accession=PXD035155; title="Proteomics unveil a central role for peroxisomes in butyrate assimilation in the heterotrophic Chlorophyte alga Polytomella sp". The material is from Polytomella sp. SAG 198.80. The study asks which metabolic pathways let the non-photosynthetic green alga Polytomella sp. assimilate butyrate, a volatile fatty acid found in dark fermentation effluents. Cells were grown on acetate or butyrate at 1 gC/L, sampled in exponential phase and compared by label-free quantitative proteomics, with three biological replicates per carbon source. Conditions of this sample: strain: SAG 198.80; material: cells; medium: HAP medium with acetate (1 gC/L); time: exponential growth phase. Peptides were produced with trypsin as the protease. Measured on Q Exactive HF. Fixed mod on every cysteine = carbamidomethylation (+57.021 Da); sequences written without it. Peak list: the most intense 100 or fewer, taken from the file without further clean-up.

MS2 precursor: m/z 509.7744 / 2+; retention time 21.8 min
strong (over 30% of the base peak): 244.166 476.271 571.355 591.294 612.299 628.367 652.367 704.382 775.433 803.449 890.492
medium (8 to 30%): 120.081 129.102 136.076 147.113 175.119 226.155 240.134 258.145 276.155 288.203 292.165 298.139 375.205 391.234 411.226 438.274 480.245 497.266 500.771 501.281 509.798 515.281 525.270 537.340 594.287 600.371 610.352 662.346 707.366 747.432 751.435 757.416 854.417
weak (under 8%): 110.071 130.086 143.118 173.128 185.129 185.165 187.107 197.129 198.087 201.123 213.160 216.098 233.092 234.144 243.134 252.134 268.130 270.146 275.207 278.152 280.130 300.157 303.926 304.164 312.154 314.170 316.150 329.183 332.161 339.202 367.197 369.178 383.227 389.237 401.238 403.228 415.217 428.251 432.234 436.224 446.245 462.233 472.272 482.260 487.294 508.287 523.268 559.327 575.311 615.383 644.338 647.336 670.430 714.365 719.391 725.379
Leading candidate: QSVLDSIEK (confidence 99%)
Mods: none; Monoisotopic mass: 1017.5342 Da; Precursor mass error: +0.0 ppm; Explained intensity: 44%; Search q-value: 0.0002; Source protein: Phosphoribosylaminoimidazole-succinocarboxamide synthase, chloroplastic (PPAR00522_LOCUS7630, A0A7S0UT39); Protein positions: 45-53; Neutral mass: 1017.534 Da; Order not shown by the fragments: none
Labelled peaks: y8+ = 890.492, y6+ = 704.382, y5+ = 591.294, y7+ = 803.449, y4+ = 476.271, b6-H2O+ = 612.299, y1-H2O+ = 129.102, b5-H2O+ = 525.270, b3-NH3+ = 298.139, b8-H2O+ = 854.417, y1+ = 147.113, y2+ = 276.155, y2-H2O+ = 258.145, parent-H2O++ = 500.771, b4-NH3+ = 411.226, b7-H2O+ = 725.379, y1-NH3+ = 130.086, internal SI = 201.123, internal LDS = 316.150, b4+ = 428.251, b2-H2O+ = 198.087, y3+ = 389.237, internal SV = 187.107, internal SI-CO = 173.128, internal SVLD = 415.217, internal VL-CO = 185.165, b2+ = 216.098, internal IE = 243.134, internal VL = 213.160
Probable second peptide in the scan: KGELSIFPK (2+, m/z 509.80): y2+ = 244.166, y3+ = 391.234, b5+ = 515.281, b6+ = 628.367, b7+ = 775.433